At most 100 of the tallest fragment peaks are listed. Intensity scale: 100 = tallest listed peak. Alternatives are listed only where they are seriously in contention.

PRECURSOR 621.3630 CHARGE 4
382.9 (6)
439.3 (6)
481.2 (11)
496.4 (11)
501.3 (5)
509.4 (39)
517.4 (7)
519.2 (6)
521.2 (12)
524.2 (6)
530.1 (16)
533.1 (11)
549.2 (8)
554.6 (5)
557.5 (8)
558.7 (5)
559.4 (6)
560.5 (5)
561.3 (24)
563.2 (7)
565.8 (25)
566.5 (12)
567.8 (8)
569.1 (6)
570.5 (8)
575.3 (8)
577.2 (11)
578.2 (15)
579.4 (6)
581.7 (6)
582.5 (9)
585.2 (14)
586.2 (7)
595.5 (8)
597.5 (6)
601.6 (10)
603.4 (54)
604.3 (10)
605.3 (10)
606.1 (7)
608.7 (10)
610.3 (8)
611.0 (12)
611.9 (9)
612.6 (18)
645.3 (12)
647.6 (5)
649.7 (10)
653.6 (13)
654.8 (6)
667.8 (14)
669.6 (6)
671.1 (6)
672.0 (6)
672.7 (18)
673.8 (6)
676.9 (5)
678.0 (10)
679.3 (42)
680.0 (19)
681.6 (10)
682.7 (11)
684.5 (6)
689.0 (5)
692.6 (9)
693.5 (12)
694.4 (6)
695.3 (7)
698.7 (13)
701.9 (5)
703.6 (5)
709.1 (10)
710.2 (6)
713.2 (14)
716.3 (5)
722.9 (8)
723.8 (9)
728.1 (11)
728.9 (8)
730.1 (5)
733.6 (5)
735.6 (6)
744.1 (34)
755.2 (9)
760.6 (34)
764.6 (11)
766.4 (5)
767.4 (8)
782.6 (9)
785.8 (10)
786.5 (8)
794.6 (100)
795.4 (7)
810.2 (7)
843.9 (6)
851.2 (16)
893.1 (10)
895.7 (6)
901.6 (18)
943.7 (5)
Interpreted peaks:
m/z 509.4: y9(2+)
m/z 582.5: b6
m/z 679.3: y12(2+)
m/z 693.5: y6
m/z 694.4: y6 13C
m/z 744.1: y13(2+)
m/z 794.6: y14(2+)
m/z 851.2: y15(2+)
m/z 901.6: y16(2+)
Shortlist:
* GKPSVIVTITENILPNLKEFAAK - very strong
Modifications: none | Elemental formula: C114H192N28O33 | Calculated monoisotopic mass: 2481.4207 Da | Share of listed intensity explained: 24% | Bonds covered: 8 of 22 | Taxon: Mesomycoplasma hyopneumoniae

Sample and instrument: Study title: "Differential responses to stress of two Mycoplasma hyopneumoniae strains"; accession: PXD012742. The study covers Mesomycoplasma hyopneumoniae J and Mesomycoplasma hyopneumoniae 7448. The sample: strain: 7448; treatment: control (no stress). Protein cleavage by trypsin. The instrument was LTQ Orbitrap Elite, and the fragmentation method was CID. Low-resolution MS/MS; allow 0.5 m/z on fragment masses.